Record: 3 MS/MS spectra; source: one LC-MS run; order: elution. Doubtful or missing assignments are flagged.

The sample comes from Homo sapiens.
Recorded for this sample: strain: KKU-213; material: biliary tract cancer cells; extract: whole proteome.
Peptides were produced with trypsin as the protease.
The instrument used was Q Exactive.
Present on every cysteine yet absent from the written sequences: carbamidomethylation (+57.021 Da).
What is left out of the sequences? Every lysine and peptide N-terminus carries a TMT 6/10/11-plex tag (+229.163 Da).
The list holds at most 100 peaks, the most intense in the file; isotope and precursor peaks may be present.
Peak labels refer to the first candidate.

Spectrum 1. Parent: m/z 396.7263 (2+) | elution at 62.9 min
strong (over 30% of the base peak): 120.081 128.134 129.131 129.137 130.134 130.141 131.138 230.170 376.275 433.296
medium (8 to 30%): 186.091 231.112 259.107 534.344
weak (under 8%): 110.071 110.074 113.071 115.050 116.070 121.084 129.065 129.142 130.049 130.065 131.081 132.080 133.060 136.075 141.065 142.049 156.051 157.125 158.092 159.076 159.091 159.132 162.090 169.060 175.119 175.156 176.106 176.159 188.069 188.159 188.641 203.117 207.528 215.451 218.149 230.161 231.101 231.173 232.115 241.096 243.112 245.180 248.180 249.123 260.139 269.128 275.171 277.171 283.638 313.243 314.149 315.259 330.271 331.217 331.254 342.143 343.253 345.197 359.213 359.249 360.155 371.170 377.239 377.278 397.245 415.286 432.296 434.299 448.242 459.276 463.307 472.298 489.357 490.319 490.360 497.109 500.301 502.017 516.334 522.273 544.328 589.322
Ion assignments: none made
Sequences that fit: unidentified
Neutral mass: 791.438 Da

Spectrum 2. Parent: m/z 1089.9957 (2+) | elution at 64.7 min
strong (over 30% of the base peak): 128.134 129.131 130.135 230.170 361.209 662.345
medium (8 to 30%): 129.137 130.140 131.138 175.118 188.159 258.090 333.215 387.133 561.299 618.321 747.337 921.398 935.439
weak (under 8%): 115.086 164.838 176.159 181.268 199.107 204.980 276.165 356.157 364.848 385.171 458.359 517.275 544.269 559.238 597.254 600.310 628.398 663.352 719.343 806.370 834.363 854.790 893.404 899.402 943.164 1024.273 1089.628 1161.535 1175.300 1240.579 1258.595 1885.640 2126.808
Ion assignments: 175.118 = y1 +R | 276.165 = y2 +T | 561.299 = y5 +PTS | 662.345 = y6 +T | 935.439 = y9 +SAD | 1161.535 = y11 +PE | 1258.595 = y12 +P | 361.209 = b1 +M | 747.337 = b4 +PCE | 834.363 = b5 +S | 921.398 = b6 +S | 544.269 = y5-NH3 | 1240.579 = y12-H2O | 333.215 = a1 | 719.343 = a4 | 806.370 = a5 | 893.404 = a6 | 385.171 = internal PESA | 387.133 = internal PCE | 597.254 = internal PPESAD | 230.170 = intact tag | 128.134 = reporter | 129.131 = reporter | 129.137 = reporter | 130.135 = reporter | 130.140 = reporter | 131.138 = reporter | 663.352 = y6 iso1
Sequences that fit:
- MPCESSPPESADTPTSTR (99%)
Calculated mass: 2177.9772 Da
Bonds covered: 10 of 17
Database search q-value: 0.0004
Neutral mass: 2177.977 Da

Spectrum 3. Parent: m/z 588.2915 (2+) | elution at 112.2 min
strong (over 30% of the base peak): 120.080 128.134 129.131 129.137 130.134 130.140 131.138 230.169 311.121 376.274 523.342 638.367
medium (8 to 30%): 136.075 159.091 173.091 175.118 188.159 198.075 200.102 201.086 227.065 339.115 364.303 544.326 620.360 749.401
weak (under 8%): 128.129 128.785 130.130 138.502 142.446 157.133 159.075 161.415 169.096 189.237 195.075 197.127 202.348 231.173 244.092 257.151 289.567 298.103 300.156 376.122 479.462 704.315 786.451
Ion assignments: none made
Sequences that fit: no reliable match
Neutral mass: 1174.568 Da